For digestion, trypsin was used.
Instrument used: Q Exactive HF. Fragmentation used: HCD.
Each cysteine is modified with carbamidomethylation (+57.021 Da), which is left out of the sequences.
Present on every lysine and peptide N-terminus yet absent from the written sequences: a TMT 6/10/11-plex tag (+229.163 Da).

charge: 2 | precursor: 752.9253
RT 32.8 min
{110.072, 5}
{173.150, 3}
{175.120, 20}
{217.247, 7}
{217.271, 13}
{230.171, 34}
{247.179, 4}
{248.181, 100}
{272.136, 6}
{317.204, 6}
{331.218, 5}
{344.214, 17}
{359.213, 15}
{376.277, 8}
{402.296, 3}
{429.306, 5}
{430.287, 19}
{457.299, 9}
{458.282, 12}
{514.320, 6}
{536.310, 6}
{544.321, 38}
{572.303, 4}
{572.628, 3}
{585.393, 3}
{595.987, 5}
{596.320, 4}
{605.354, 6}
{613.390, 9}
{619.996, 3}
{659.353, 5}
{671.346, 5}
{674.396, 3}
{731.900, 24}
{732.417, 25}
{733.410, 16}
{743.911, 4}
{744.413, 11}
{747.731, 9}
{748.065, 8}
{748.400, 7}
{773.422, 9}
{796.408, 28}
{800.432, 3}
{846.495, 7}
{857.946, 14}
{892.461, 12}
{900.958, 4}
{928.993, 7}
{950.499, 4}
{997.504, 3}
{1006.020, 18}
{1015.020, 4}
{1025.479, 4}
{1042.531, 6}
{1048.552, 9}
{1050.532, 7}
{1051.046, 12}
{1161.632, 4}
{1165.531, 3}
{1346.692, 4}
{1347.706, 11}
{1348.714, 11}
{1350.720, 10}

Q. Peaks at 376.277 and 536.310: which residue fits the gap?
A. That is a gap of 160.033, so it matches cysteine (C) with carbamidomethylation (residue mass 160.031).

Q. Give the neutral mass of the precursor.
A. 1503.836 Da, found by subtracting 1.00728 from the m/z and multiplying the difference by 2.

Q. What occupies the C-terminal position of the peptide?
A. Lysine, i.e. K.

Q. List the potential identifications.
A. NIGVCPVCK (99%)

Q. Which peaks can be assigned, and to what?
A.
230.171,whole tag
344.214,b1
376.277,y1
429.306,a2
457.299,b2
514.320,b3
536.310,y2
585.393,a4
613.390,b4
744.413,parent-NH3^2
773.422,b5
892.461,y5
1048.552,y7
1161.632,y8

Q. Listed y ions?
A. y1, y2, y5, y7 and y8.

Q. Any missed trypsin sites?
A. The peptide contains none.

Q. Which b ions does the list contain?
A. b1, b2, b3, b4 and b5.

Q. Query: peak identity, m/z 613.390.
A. What appears at m/z 613.390 is b4, namely the first 4 residues (NIGV), charge 1+.